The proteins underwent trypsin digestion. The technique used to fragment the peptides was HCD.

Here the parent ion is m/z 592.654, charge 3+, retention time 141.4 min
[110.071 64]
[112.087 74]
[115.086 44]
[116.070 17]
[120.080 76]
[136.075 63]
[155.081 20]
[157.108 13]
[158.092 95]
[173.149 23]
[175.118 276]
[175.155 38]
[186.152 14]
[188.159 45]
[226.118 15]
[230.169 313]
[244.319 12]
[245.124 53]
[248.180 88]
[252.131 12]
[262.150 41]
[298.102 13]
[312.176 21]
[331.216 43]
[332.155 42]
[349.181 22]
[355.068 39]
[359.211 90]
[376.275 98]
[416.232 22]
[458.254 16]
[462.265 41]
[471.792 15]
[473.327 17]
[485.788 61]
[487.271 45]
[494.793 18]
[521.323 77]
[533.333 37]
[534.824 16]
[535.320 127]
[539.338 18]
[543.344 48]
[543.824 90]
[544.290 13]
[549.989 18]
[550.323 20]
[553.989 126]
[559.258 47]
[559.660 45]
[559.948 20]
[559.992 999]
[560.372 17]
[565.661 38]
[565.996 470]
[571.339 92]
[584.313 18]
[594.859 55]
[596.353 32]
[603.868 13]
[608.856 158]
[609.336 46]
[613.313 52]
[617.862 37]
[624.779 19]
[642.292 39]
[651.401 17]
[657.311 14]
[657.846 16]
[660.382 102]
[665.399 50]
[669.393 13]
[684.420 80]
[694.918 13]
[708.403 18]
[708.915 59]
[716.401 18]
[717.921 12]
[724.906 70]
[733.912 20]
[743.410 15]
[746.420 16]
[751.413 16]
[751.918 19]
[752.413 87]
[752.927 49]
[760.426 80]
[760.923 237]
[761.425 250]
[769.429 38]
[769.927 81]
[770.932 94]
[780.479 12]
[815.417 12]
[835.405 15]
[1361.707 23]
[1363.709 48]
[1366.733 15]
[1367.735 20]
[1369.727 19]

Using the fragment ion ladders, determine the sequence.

The precursor appears at m/z 592.654 with charge 3+; its neutral mass is 1774.940 Da.

y ions in order from the C-terminus, measured from water plus a proton (19.018):
y1 175.118: +156.100 = R
y2 262.150: +87.032 = S
y3 349.181: +87.031 = S
y4 462.265: +113.084 = L/I
y5 609.336: +147.071 = F
y6 708.403: +99.067 = V
MH+ exceeds the last y ion by 1067.54, corresponding to an unassigned stretch

With a proton (1.007) as the starting point, the b ladder from the N-terminus reads:
b1 359.211: +358.204 = E with the terminal +229.16
b2 487.271: +128.060 = Q
b3 544.290: +57.019 = G

Joining the ladders at b 544.290 and y 708.403: 524.26 = an unassigned stretch

From these steps alone: [TMT6plex]-EQG{524.26}VFLSSR. Mass does not tell L from I, so L stands for either.

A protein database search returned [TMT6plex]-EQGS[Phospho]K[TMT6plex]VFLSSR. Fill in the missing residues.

S[Phospho]K[TMT6plex] accounts for the 524.26 gap (calc. 524.256).
Calculated mass 1774.938 Da; observed 1774.940 Da.

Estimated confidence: 99%
Peak identities: 175.118 y_1 | 262.150 y_2 | 349.181 y_3 | 462.265 y_4 | 609.336 y_5 | 708.403 y_6 | 533.333 y_7(2+) | 359.211 b_1 | 487.271 b_2 | 544.290 b_3 | 584.313 b_6(2+) | 657.846 b_7(2+) | 157.108 y_1-18 | 158.092 y_1-17 | 245.124 y_2-17 | 332.155 y_3-17 | 596.353 y_9-98(2+) | 660.382 y_10-98(2+) | 613.313 b_4-98 | 485.788 b_5-98(2+) | 535.320 b_6-98(2+) | 608.856 b_7-98(2+) | 665.399 b_8-98(2+) | 708.915 b_9-98(2+) | 331.216 a_1 | 559.992 precursor-98(3+) | 112.087 Imm-R-17 | 120.080 Imm-F | 230.169 whole tag